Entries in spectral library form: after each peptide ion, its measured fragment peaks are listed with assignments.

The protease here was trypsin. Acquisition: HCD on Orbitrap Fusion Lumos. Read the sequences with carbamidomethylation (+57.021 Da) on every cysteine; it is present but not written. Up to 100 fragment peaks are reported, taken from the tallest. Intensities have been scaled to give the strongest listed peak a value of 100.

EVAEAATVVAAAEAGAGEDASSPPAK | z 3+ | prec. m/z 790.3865
170.368 ... 2;
173.091 ... 3 "internal AT";
175.243 ... 2;
176.974 ... 2;
178.266 ... 53;
179.353 ... 2;
183.075 ... 2 "internal AE-18";
183.112 ... 7;
187.071 ... 3 "internal GE";
187.220 ... 2;
195.112 ... 2 "internal PP";
201.086 ... 18 "internal AE";
201.123 ... 20 "a2";
211.107 ... 5 "b2-18";
223.228 ... 2;
229.118 ... 8 "b2";
239.747 ... 2;
254.149 ... 5;
266.149 ... 3 "internal PPA";
268.240 ... 2;
272.123 ... 17 "internal AEA";
282.144 ... 6 "b3-18";
284.160 ... 10;
296.419 ... 2;
300.155 ... 6 "b3";
311.134 ... 3;
315.202 ... 10 "y3";
329.146 ... 3 "internal AEAG";
343.160 ... 4 "internal AEAA";
368.118 ... 3;
394.243 ... 9 "y4-18";
400.182 ... 3;
411.187 ... 10 "b4-18";
412.255 ... 100 "y4";
429.197 ... 4 "b4";
435.731 ... 11;
442.229 ... 6;
442.266 ... 4;
458.751 ... 3;
462.243 ... 6;
471.250 ... 21;
482.224 ... 8 "b5-18";
482.259 ... 3 "y5-17";
497.763 ... 5;
499.286 ... 16 "y5";
506.769 ... 10;
513.303 ... 4;
525.265 ... 3;
541.300 ... 3;
542.286 ... 8;
542.790 ... 10;
543.280 ... 6 "a6";
553.260 ... 7 "b6-18";
569.303 ... 3;
571.271 ... 4 "b6";
575.264 ... 3;
584.339 ... 4;
586.317 ... 14 "y6";
606.808 ... 3;
624.232 ... 3;
624.336 ... 3;
636.298 ... 6;
642.344 ... 7;
654.309 ... 10 "b7-18";
655.373 ... 4;
657.357 ... 10 "y7";
672.319 ... 8 "b7";
683.345 ... 4;
696.379 ... 3;
699.714 ... 7;
713.380 ... 5;
735.365 ... 6;
742.411 ... 4;
753.376 ... 18 "b8-18";
759.911 ... 4;
766.406 ... 4;
771.389 ... 10 "b8";
772.383 ... 24 "y8";
784.419 ... 3;
852.447 ... 8 "b9-18";
870.454 ... 9 "b9";
887.385 ... 5;
901.427 ... 12 "y9";
911.363 ... 3;
923.484 ... 7 "b10-18";
941.487 ... 5 "b10";
958.445 ... 59 "y10";
994.511 ... 4 "b11-18";
1012.529 ... 5 "b11";
1029.484 ... 17 "y11";
1083.562 ... 3 "b12";
1086.503 ... 52 "y12";
1157.538 ... 20 "y13";
1282.547 ... 8;
1286.585 ... 11 "y14";
1357.621 ... 6 "y15";
1428.655 ... 4 "y16";
1500.702 ... 4;
1776.162 ... 3
Confidence: very strong, 99%

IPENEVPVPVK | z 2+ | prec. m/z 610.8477
112.507 ... 6;
120.081 ... 20;
122.084 ... 8;
127.086 ... 6;
129.102 ... 35 "y1-18";
130.086 ... 13 "y1-17";
136.075 ... 56;
143.118 ... 12;
147.112 ... 28 "y1";
168.097 ... 8;
169.133 ... 9;
171.113 ... 23;
173.128 ... 8;
175.119 ... 24;
178.053 ... 78;
178.260 ... 70;
178.270 ... 30;
180.101 ... 44;
180.110 ... 7;
183.149 ... 13 "a2";
184.323 ... 7;
185.128 ... 7;
185.164 ... 77;
187.144 ... 28;
197.128 ... 14;
197.199 ... 7;
199.107 ... 9;
199.180 ... 14;
201.123 ... 10;
203.066 ... 10;
211.143 ... 10 "b2";
212.102 ... 12;
213.159 ... 59;
215.139 ... 15;
227.102 ... 20;
242.150 ... 23;
244.128 ... 10;
246.127 ... 27;
249.159 ... 15;
275.207 ... 10;
283.144 ... 13;
300.155 ... 32;
312.227 ... 17;
325.187 ... 12;
339.182 ... 9;
343.234 ... 35 "y3";
355.069 ... 13;
388.291 ... 10;
439.925 ... 9;
470.192 ... 10;
473.629 ... 9;
474.244 ... 18;
504.289 ... 9;
512.310 ... 10;
517.236 ... 13;
535.245 ... 10;
539.356 ... 20 "y5";
554.305 ... 100 "y10^2+";
554.766 ... 14;
560.836 ... 12;
566.774 ... 13;
569.258 ... 19;
575.692 ... 10;
602.790 ... 14;
627.358 ... 17;
634.255 ... 9;
643.951 ... 9;
677.361 ... 32;
683.823 ... 15;
687.851 ... 9;
724.408 ... 17;
728.860 ... 32;
760.367 ... 15;
767.465 ... 12 "y7";
774.385 ... 9;
795.423 ... 37;
801.912 ... 10;
807.396 ... 28;
808.387 ... 35;
810.386 ... 13;
837.148 ... 10;
858.063 ... 10;
878.466 ... 18 "b8";
881.505 ... 18 "y8";
908.507 ... 54;
947.477 ... 23;
978.513 ... 23;
1005.524 ... 14;
1007.574 ... 57;
1010.548 ... 27 "y9";
1033.469 ... 33;
1107.594 ... 18 "y10";
1132.531 ... 30;
1203.581 ... 11
Confidence: very strong, 99%

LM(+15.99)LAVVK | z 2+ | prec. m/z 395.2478
86.096 ... 90 "imm. L/I";
105.789 ... 3;
110.071 ... 12;
111.822 ... 4;
114.043 ... 3;
116.094 ... 4;
120.080 ... 32;
127.738 ... 4;
127.858 ... 4;
128.003 ... 4;
129.102 ... 37 "y1-18";
130.086 ... 25 "y1-17";
132.254 ... 4;
133.038 ... 4;
134.379 ... 4;
136.076 ... 8;
142.360 ... 4;
143.117 ... 29;
144.876 ... 4;
147.112 ... 39 "y1";
150.991 ... 4;
155.118 ... 5;
157.133 ... 8;
169.133 ... 5;
170.882 ... 6;
171.112 ... 7;
173.128 ... 5;
175.070 ... 5;
175.119 ... 25;
177.101 ... 5;
178.261 ... 100;
178.271 ... 33;
180.101 ... 55;
181.097 ... 12;
183.149 ... 13;
185.128 ... 7;
192.041 ... 5;
197.128 ... 30 "b2-64";
209.092 ... 14;
211.143 ... 8;
215.138 ... 26;
225.123 ... 8;
233.164 ... 7;
239.174 ... 7;
244.165 ... 15;
246.180 ... 22 "y2";
257.572 ... 6;
261.126 ... 18 "b2";
265.933 ... 5;
274.663 ... 35;
275.683 ... 6;
284.195 ... 11 "internal LAV";
294.182 ... 7;
318.181 ... 9;
332.162 ... 8 "internal M(+15.99)LA";
338.182 ... 11;
345.247 ... 9 "y3";
363.250 ... 12 "prec-64^2+";
367.235 ... 5;
374.210 ... 7 "b3";
379.195 ... 10;
382.346 ... 9;
407.228 ... 6;
416.285 ... 8 "y4";
431.232 ... 12 "internal M(+15.99)LAV";
450.270 ... 33;
451.267 ... 21;
480.316 ... 10 "b5-64";
529.370 ... 26 "y5";
543.654 ... 6;
548.318 ... 48;
561.319 ... 7;
563.355 ... 11;
579.389 ... 6 "b6-64";
612.407 ... 21 "y6-64";
619.376 ... 6;
659.493 ... 5;
676.404 ... 19 "y6";
690.336 ... 7;
717.603 ... 6
Confidence: very strong, 99%